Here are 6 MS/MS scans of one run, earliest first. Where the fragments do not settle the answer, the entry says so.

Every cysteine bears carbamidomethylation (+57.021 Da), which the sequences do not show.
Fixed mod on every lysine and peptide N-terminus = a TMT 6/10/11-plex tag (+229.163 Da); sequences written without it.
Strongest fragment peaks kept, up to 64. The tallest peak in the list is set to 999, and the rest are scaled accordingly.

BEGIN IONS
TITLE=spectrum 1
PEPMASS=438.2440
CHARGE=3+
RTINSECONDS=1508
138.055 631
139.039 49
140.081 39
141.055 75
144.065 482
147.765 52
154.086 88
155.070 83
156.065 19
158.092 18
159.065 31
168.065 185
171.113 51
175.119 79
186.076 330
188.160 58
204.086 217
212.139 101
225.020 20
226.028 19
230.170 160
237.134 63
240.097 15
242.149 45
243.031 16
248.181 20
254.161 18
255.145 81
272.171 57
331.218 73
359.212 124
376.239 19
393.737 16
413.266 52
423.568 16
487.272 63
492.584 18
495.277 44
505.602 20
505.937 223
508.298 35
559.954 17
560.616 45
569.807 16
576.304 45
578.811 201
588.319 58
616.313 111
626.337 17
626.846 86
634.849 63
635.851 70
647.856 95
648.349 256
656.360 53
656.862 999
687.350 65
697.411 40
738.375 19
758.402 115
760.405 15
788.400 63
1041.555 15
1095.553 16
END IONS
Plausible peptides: {"EQEATPRPR": "90%"}
Precursor error: +0.3 ppm | Matched intensity: 33% | Source protein: Syndecan-1 (SDC1, P18827) | Order taken from the database: P6-R7
Fragment annotation: 175.119 y1, 272.171 y2, 697.411 y6, 359.212 b1, 487.272 b2, 616.313 b3, 687.350 b4, 788.400 b5, 1041.555 b7, 569.807 b8²⁺, 158.092 y1-NH3, 254.161 y2-H2O, 255.145 y2-NH3, 508.298 y4-NH3, 331.218 a1, 588.319 a3, 760.405 a5, 656.862 p²⁺, 230.170 tag ion

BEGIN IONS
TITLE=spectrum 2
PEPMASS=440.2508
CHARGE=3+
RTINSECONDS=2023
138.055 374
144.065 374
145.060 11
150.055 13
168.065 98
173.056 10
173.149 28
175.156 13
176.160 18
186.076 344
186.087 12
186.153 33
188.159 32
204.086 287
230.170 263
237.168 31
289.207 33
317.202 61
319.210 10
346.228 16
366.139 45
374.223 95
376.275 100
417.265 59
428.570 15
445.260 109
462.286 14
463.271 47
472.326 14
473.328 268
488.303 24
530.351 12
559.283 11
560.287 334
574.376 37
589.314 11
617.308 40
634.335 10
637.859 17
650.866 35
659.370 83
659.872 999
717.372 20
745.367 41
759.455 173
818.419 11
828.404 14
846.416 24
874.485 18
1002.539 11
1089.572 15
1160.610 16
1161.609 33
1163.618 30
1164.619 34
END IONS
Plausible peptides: {"SGADGQTPK": "99%"}
Precursor error: +0.9 ppm | Matched intensity: 57% | Source protein: Trans-Golgi network integral membrane protein 2 (TGOLN2, O43493) | Order taken from the database: none
Fragment annotation: 376.275 y1, 473.328 y2, 237.168 y2²⁺, 574.376 y3, 759.455 y5, 874.485 y6, 1002.539 y8, 317.202 b1, 374.223 b2, 445.260 b3, 560.287 b4, 617.308 b5, 745.367 b6, 846.416 b7, 828.404 b7-H2O, 289.207 a1, 346.228 a2, 417.265 a3, 589.314 a5, 717.372 a6, 818.419 a7, 659.872 p²⁺, 230.170 tag ion

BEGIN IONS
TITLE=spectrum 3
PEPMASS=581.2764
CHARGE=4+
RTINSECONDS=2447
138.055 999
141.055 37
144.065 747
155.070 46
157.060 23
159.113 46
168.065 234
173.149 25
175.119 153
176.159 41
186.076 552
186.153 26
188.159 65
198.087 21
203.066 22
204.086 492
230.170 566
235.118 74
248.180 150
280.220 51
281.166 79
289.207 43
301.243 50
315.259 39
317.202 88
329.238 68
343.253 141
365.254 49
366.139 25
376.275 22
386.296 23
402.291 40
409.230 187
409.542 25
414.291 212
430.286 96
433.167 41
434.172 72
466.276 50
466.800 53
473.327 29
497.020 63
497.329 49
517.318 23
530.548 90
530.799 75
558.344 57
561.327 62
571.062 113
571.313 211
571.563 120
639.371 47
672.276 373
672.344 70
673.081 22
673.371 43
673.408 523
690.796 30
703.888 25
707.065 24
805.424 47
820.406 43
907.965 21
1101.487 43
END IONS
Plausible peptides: {"LAM(+15.99)GSDSQSVSSSSTQDPHR": "70%", "something unlisted": "30%"}
Fragment annotation: 175.119 y1, 409.230 y3, 1101.487 y10, 343.253 b1, 414.291 b2, 561.327 b3, 820.406 b6, 497.329 b3-CH4SO, 315.259 a1, 386.296 a2, 230.170 tag ion

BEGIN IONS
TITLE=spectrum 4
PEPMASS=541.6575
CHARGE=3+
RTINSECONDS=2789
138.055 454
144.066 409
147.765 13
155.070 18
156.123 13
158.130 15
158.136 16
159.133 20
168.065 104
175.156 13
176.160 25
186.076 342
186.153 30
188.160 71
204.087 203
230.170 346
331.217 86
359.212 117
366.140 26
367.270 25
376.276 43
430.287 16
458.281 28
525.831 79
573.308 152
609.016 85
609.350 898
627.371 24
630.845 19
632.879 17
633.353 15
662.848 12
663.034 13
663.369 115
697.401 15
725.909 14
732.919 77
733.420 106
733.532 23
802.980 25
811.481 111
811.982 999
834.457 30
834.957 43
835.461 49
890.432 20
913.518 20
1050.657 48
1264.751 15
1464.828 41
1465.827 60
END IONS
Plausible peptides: {"EVDTSEKK": "90%"}
Precursor error: +0.7 ppm | Matched intensity: 36% | Source protein: Nucleobindin-1 (NUCB1, Q02818) | Order taken from the database: T4-E6
Fragment annotation: 376.276 y1, 733.532 y2, 367.270 y2²⁺, 1050.657 y5, 525.831 y5²⁺, 1264.751 y7, 632.879 y7²⁺, 359.212 b1, 458.281 b2, 573.308 b3, 890.432 b6, 331.217 a1, 430.287 a2, 811.982 p²⁺, 230.170 tag ion

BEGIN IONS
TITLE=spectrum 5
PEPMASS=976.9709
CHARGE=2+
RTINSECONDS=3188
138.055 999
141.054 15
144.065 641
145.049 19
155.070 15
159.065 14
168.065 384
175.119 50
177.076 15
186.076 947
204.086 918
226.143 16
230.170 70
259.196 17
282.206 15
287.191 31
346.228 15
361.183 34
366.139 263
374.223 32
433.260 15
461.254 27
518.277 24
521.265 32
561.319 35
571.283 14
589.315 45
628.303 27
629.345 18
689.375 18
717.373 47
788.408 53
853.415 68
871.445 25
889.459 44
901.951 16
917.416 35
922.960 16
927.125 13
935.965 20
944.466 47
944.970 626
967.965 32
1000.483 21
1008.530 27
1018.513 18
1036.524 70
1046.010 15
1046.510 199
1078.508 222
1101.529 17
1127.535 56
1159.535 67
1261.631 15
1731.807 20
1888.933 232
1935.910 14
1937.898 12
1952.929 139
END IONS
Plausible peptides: {"GSSGAQATFPQGPSM(+15.99)ER": "90%"}
Precursor error: +0.6 ppm | Matched intensity: 24% | Source protein: Kunitz-type protease inhibitor 1 (SPINT1, O43278) | Order taken from the database: P10-Q11, G12-E16
Fragment annotation: 175.119 y1, 917.416 y8, 287.191 b1, 374.223 b2, 461.254 b3, 518.277 b4, 589.315 b5, 717.373 b6, 788.408 b7, 889.459 b8, 1036.524 b9, 1261.631 b11, 571.283 y5-CH4SO, 628.303 y6-CH4SO, 853.415 y8-CH4SO, 1000.483 y9-CH4SO, 1101.529 y10-CH4SO, 871.445 b8-H2O, 1018.513 b9-H2O, 259.196 a1, 346.228 a2, 433.260 a3, 561.319 a5, 689.375 a6, 1008.530 a9, 944.970 p-CH4SO²⁺, 967.965 p-H2O²⁺, 1952.929 p, 230.170 tag ion

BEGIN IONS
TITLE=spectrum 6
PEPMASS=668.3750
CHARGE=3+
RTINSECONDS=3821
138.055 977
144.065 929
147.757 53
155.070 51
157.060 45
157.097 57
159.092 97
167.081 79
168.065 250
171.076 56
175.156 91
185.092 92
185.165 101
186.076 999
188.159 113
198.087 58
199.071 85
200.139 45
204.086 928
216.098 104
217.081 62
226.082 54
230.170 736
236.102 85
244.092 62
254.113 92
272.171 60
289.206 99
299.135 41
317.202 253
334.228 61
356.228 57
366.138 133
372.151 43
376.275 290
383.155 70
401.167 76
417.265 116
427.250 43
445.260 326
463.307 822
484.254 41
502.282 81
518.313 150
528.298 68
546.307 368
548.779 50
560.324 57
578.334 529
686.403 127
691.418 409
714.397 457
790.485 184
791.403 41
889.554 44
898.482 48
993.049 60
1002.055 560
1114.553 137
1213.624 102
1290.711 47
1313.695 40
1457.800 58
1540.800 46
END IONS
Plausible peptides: {"SQTPAPSSEVVLDSK": "99%"}
Precursor error: +2.2 ppm | Matched intensity: 49% | Source protein: Golgi membrane protein 1 (GOLM1, Q8NBJ4) | Order taken from the database: P4-A5, P6-S7, S8-E9
Fragment annotation: 376.275 y1, 463.307 y2, 578.334 y3, 691.418 y4, 790.485 y5, 889.554 y6, 1457.800 y12, 317.202 b1, 445.260 b2, 546.307 b3, 714.397 b5, 898.482 b7, 1114.553 b9, 1213.624 b10, 1540.800 b13, 560.324 y3-H2O, 427.250 b2-H2O, 528.298 b3-H2O, 289.206 a1, 417.265 a2, 518.313 a3, 686.403 a5, 1002.055 p²⁺, 401.167 internal PSSE, 230.170 tag ion

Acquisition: The sample is from Homo sapiens. The study asks which biological pathways depend on each of the three main O-glycan initiating enzymes (GalNAc-T1, T2, T3) in keratinocytes. Isogenic HaCaT knockout lines were compared with wild type using transcriptomics, phosphoproteomics and differential O-glycoproteomics. These runs are high pH fractions of one TMT10plex-labelled mix of wild type and knockout clones, enriched for O-glycopeptides by Jacalin lectin. Recorded for this sample: run type: fraction series; strain: HaCaT; material: keratinocyte cell line; extract: Jacalin lectin enriched desialylated O-glycopeptides; method: TMT10plex, Orbitrap Fusion, HCD/ETD; mixed conditions: wild type, GALNT1 knockout, GALNT2 knockout, GALNT3 knockout (three clones each); fraction: high pH fraction 3. The digest was prepared with trypsin.